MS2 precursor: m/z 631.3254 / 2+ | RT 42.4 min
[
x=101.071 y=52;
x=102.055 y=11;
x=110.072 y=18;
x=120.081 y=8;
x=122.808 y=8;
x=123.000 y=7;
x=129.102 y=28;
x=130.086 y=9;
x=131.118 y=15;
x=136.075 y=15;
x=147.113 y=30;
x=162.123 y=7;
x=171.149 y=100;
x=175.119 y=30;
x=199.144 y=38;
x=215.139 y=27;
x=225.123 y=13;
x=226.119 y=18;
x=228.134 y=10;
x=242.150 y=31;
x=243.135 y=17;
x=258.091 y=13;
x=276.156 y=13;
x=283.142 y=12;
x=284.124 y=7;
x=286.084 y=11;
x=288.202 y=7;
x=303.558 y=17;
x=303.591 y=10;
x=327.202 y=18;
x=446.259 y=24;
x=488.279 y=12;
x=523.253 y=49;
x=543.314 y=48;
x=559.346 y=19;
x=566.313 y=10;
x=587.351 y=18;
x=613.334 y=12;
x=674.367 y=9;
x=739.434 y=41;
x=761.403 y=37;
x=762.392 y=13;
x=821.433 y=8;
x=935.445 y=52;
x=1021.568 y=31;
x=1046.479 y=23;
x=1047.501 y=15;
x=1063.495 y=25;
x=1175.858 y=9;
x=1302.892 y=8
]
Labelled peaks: Q immonium at 101.071 | E immonium at 102.055 | y1-H2O at 129.102 | y1-NH3 at 130.086 | y1 at 147.113 | a2 at 171.149 | b2 at 199.144 | int(LE-CO) at 215.139 | int(LE-H2O) at 225.123 | int(VQ) at 228.134 | int(LE) at 243.135 | y2 at 276.156 | b3 at 327.202 | y4 at 446.259 | y9-H2O++ at 523.253 | y5 at 559.346 | y6 at 674.367 | y7 at 761.403 | y8 at 935.445 | y9-NH3 at 1046.479 | y9 at 1063.495
What it could be:
1) VVQC[Propionamide]SDLGLEK (near certain, 99%)
Modified residues: propionamide on C4; Monoisotopic mass: 1260.6384 Da; Mass error: -1.7 ppm; Matched intensity: 57%; Bond coverage: 8 of 10; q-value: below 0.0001; From protein: Decorin (DCN, P21793); Residues: 65-75; Protein's organism: Bos taurus; Residues the ladder does not order: G8-L9

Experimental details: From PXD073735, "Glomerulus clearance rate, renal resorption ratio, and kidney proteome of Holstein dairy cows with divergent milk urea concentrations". The sample material stems from Bos taurus. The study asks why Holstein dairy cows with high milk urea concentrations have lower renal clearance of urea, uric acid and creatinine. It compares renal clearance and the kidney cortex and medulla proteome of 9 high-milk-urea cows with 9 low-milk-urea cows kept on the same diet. Recorded for this sample: strain: German Holstein; material: kidney cortex and medulla; medium: total mixed ration, 15% crude protein. The proteins were cleaved with trypsin. Analysis was carried out on Q Exactive HF.